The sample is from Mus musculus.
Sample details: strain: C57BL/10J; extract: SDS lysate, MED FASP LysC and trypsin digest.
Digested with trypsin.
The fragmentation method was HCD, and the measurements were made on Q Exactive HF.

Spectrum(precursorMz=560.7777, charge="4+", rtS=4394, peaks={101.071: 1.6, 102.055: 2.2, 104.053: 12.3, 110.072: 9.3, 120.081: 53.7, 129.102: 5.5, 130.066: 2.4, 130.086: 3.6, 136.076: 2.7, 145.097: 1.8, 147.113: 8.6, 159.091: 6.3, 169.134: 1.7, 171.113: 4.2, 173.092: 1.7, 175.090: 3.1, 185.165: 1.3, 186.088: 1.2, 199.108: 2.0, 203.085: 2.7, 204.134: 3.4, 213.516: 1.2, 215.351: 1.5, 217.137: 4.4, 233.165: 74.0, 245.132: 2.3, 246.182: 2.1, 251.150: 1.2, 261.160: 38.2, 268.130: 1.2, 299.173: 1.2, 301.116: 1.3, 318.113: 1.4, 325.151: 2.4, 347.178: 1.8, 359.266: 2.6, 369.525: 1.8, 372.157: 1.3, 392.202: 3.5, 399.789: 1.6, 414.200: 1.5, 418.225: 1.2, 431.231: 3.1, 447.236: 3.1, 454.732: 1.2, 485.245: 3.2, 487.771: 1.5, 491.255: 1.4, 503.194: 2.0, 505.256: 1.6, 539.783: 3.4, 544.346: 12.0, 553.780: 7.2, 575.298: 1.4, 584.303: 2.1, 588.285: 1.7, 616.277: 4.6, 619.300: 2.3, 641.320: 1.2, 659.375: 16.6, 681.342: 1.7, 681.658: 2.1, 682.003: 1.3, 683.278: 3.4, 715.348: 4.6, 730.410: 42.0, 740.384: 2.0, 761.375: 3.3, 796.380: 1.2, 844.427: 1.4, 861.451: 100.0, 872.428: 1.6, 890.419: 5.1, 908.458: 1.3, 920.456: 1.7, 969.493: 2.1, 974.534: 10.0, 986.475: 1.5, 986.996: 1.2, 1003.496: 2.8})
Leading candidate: PTAMGQGRVAHMIEWQGWGK
Chance of being right: 99%
Also possible: none close
Mods: none | Calculated mass: 2239.0779 Da | Mass error: +1.7 ppm | Cleavages seen: 11 of 19 | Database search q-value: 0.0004 | Protein match: Protein FAM131B (Fam131b, Q3TY60)
Peak identities: 101.07 imm(Q), 102.06 imm(E), 104.05 imm(M), 110.07 imm(H), 129.10 y1-H2O, 130.09 y1-NH3, 147.11 y1, 159.09 imm(W), 171.11 a2, 199.11 b2, 204.13 y2, 369.53 b11 3+, 447.24 y4, 485.25 b10 2+, 553.78 b11 2+, 575.30 y5, 619.30 b12 2+, 681.34 y18 3+, 761.38 y6, 890.42 y7, 920.46 y16 2+, 969.49 b10, 986.48 y8-NH3, 1003.50 y8